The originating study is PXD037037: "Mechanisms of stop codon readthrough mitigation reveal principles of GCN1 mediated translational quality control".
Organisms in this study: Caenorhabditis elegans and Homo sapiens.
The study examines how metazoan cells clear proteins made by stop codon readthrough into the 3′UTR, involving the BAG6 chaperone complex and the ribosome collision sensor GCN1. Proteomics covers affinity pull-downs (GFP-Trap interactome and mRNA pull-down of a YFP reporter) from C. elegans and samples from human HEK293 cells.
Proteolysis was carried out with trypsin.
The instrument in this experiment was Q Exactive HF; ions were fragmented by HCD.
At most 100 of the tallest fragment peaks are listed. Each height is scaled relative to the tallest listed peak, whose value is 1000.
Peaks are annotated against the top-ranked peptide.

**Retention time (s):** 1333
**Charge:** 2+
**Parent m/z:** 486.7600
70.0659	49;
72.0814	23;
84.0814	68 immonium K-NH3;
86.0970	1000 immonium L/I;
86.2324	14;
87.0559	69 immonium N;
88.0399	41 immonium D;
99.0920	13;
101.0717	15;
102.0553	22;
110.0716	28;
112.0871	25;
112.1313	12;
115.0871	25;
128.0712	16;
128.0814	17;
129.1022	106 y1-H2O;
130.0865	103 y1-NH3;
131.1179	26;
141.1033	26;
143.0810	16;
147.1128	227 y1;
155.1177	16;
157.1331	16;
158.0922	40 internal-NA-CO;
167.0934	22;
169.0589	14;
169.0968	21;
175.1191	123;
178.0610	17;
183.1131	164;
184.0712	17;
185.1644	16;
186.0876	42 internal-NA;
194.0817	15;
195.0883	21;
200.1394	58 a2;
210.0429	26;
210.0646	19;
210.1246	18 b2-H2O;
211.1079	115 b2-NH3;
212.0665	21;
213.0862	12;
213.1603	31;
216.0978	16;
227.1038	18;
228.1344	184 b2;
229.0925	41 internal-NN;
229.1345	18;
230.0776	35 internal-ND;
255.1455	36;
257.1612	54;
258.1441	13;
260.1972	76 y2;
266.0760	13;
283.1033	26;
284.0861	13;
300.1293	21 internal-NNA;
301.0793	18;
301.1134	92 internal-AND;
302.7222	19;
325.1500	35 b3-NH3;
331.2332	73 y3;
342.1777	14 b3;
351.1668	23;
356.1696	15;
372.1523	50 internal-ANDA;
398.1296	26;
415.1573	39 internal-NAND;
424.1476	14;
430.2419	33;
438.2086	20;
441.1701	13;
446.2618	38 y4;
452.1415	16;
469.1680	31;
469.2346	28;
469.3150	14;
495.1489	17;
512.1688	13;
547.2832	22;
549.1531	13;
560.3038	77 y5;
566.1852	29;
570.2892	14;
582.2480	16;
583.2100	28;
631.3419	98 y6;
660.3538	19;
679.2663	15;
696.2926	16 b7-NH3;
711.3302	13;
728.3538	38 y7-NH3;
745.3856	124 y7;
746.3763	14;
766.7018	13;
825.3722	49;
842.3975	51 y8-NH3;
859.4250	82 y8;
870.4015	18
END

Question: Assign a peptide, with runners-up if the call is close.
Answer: LNNANDAIK
Posterior probability: 0.99
Lower-ranked matches: none

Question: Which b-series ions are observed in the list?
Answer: b2 and b3.

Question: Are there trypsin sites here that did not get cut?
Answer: None present.

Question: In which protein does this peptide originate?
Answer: Nuclear anchorage protein 1 (anc-1, Q9N4M4, Caenorhabditis elegans), residues 3097 to 3105.